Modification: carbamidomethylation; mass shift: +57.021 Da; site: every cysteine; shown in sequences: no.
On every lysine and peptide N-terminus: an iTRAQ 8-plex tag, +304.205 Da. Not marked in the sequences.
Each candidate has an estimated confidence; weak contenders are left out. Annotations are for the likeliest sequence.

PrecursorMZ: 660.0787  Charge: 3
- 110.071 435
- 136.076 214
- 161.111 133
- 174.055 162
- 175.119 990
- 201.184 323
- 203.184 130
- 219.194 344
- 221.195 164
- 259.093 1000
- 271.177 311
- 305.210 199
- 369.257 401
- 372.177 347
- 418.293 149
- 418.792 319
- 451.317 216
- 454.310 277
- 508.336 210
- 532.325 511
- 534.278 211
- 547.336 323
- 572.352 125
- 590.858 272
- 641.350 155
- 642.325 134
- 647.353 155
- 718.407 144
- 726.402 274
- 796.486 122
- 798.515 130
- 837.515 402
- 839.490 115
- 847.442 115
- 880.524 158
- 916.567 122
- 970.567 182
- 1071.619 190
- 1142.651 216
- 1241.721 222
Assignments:
- y1, 175.119
- whole tag, 305.210
- b1²⁺, 369.257
- b2²⁺, 418.792
- b3²⁺, 454.310
- y5, 572.352
- b6²⁺, 590.858
- b10²⁺, 796.486
- y7, 798.515
- y9, 970.567
- y10, 1071.619
- y11, 1142.651
- y12, 1241.721
Ranking:
1) KVATGDLIANLVR (confident, 99%)
Mods: only the fixed ones; Chemical formula: C74[13C]14H156N24[15N]2O24; Monoisotopic mass: 1977.2196 Da; Error: -2.7 ppm; Explained intensity: 34%; Bond coverage: 8 of 12; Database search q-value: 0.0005; Observed mass: 1977.214 Da

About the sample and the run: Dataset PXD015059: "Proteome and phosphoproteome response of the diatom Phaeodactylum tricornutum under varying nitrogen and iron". The sample under study is from Phaeodactylum tricornutum. Sample details: material: cells. The digest was prepared with trypsin. For these measurements the instrument was LTQ Orbitrap Velos.